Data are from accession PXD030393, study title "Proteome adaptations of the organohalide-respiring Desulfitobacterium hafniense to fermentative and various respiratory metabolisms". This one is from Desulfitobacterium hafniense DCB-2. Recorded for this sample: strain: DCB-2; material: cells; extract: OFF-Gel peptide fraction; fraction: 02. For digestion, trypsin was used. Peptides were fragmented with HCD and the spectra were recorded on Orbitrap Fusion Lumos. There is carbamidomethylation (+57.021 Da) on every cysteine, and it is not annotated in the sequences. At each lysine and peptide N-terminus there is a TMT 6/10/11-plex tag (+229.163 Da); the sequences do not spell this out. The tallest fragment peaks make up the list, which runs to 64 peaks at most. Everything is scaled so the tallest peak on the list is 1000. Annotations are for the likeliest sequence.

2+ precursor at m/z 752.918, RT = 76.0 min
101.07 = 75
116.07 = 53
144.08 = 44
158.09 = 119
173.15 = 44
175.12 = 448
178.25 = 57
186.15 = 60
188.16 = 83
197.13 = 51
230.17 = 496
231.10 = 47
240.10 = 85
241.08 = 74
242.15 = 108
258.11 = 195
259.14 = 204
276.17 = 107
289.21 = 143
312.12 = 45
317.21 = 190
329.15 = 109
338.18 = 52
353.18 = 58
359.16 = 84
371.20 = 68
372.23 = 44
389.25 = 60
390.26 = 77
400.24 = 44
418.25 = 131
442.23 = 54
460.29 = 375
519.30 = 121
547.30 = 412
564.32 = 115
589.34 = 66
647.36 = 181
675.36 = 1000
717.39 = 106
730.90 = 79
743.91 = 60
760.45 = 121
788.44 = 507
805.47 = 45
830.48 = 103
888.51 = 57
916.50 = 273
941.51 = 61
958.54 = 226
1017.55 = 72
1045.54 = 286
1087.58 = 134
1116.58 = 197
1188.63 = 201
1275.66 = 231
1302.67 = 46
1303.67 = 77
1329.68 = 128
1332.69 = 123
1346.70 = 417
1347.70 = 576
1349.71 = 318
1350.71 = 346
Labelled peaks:
- y1 +R, 175.12
- y2 +T, 276.17
- y3 +L, 389.25
- y4 +A, 460.29
- y5 +E, 589.34
- y6 +Q, 717.39
- y7 +I, 830.48
- y8 +Q, 958.54
- y9 +E, 1087.58
- y10 +T, 1188.63
- b1 +S, 317.21
- b2 +T, 418.25
- b3 +E, 547.30
- b4 +Q, 675.36
- b5 +I, 788.44
- b6 +Q, 916.50
- b7 +E, 1045.54
- b8 +A, 1116.58
- y1-NH3, 158.09
- y2-NH3, 259.14
- y3-NH3, 372.23
- y8-NH3, 941.51
- b2-H2O, 400.24
- a1, 289.21
- a2, 390.26
- a3, 519.30
- a4, 647.36
- a5, 760.45
- a6, 888.51
- a7, 1017.55
- p-H2O++, 743.91
- internal-TE, 231.10
- internal-EQ-H2O, 240.10
- internal-QI, 242.15
- internal-EQ, 258.11
- internal-QEA, 329.15
- internal-EQI-H2O, 353.18
- internal-TEQ, 359.16
- internal-EQI, 371.20
- internal-IQEA, 442.23
- immonium Q, 101.07
- intact tag, 230.17
Putative peptide: STEQIQEALTR
Confidence: 99%
Mods: only the fixed ones | From protein: Aminotransferase (Dhaf_2403, B8FTJ7) | Location: 367-377 | Species: Desulfitobacterium hafniense | Precursor neutral mass: 1503.821 Da